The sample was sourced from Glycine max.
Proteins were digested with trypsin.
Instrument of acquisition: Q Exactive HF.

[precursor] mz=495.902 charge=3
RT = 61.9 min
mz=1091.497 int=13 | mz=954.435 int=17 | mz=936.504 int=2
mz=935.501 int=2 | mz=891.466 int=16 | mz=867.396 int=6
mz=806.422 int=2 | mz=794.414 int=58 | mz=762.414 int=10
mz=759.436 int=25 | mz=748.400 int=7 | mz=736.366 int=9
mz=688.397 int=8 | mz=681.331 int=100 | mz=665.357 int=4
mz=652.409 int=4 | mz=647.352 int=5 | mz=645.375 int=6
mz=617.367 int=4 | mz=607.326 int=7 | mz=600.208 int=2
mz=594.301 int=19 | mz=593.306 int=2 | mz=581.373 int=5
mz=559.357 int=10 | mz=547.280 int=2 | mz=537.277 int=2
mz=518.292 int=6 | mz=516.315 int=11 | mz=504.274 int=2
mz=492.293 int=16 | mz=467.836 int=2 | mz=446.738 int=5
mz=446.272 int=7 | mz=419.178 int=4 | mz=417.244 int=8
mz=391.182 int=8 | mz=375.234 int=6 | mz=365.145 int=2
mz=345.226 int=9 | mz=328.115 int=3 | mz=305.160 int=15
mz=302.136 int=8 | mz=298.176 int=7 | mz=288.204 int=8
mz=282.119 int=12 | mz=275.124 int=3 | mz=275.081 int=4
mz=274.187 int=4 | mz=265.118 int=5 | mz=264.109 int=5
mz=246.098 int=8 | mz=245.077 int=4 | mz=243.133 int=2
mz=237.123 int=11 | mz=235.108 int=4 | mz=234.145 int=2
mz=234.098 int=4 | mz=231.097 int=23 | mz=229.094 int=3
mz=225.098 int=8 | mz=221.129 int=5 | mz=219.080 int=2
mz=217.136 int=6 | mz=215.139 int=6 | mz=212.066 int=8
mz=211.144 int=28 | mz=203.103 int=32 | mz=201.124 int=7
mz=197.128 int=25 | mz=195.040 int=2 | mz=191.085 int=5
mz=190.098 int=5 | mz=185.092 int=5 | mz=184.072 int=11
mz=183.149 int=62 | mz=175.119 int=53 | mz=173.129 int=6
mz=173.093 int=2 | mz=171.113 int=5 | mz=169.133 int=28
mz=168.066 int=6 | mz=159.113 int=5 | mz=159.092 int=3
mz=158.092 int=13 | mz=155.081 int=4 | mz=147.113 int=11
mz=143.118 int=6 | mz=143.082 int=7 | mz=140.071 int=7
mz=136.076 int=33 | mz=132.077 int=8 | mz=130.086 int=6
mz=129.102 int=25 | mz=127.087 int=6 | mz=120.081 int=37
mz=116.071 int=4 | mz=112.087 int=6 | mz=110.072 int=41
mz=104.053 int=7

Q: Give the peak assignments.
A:
* 175.119 = y1 +R
* 274.187 = y2 +V
* 345.226 = y3 +A
* 492.293 = y4 +F
* 607.326 = y5 +D
* 736.366 = y6 +E
* 867.396 = y7 +M
* 954.435 = y8 +S
* 1091.497 = y9 +H
* 171.113 = b2 +IG
* 158.092 = y1-NH3
* 143.118 = a2
* 264.109 = GSH-H2O internal
* 282.119 = GSH internal
* 419.178 = GSHH internal
* 104.053 = imm(M)
* 110.072 = imm(H)
* 112.087 = imm(R-NH3)
* 120.081 = imm(F)

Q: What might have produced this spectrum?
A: IGSHHSMEDFAVR
Assignment confidence: very high
Likely also present: VPLSGSFQR, charge 2, m/z 495.77; its peaks: b2 197.128, y4 537.277, y5 594.301, y6 681.331, y7 794.414, y8 891.466